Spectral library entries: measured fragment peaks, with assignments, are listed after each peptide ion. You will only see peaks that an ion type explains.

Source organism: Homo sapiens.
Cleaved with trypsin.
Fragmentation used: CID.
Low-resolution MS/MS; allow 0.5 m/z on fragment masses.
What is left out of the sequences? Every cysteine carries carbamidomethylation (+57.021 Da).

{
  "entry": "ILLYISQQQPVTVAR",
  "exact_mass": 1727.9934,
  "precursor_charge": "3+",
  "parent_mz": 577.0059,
  "mass": [227.16,321.81,340.30,345.30,446.34,447.33,503.39,544.52,548.57,557.50,616.39,617.49,642.41,643.42,695.50,752.10,770.46,1087.58,1088.70],
  "intensity": [8,35,8,5,18,7,20,42,21,100,50,17,84,21,16,28,7,9,6],
  "assignment": ["b2","y6 2+","b3","y3","y4","y4 13C","b4","b9 2+","y10-H2O 2+","y10 2+","b5","b5 13C","y6","y6 13C","y12 2+","y13 2+","y7","b9","b9 13C"]
}
Chance of being right: 99%